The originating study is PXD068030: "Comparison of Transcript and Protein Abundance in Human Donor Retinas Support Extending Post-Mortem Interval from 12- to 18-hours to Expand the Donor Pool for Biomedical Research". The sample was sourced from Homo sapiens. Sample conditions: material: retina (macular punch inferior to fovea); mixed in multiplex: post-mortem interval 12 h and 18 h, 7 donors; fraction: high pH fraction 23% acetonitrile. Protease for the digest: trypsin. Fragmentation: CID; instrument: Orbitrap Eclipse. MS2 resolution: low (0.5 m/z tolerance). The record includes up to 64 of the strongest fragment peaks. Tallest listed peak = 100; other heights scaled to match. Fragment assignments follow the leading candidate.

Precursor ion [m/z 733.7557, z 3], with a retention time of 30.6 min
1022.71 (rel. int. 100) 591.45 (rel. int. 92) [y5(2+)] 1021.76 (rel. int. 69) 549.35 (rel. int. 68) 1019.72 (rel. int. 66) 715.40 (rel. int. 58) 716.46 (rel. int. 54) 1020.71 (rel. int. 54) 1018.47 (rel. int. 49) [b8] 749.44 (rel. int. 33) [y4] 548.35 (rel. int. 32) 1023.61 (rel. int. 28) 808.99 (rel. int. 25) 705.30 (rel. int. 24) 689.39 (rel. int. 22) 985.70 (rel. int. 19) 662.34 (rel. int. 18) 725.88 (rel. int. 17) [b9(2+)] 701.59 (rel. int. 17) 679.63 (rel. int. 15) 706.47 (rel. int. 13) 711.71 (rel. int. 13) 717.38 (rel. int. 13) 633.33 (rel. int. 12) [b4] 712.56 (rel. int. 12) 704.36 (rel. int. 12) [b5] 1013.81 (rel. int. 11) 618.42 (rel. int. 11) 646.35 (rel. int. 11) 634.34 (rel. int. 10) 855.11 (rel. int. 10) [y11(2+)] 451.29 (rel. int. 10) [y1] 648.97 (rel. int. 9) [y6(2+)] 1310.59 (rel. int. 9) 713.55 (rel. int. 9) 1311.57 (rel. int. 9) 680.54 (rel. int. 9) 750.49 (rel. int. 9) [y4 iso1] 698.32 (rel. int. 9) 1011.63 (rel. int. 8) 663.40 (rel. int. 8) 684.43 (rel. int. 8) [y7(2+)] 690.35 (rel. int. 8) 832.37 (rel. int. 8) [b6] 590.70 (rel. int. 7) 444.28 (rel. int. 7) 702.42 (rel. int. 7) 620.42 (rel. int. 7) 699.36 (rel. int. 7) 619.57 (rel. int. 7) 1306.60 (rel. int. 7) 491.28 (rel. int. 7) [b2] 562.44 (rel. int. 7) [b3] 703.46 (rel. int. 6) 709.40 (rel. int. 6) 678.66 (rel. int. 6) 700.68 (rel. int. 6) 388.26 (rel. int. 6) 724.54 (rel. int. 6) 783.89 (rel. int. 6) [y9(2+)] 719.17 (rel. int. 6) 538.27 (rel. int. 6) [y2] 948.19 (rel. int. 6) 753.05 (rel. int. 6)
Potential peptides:
1. (tmtpro)-GEAAAQADK(tmtpro)PNSK(tmtpro) (99%)
Share of listed intensity explained: 24%
Backbone bonds with an ion: 10 of 12
From protein: Inhibitor of growth protein 1 (ING1, Q9UK53)
Position in protein: 279-291
Organism: Homo sapiens
Precursor neutral mass: 2198.245 Da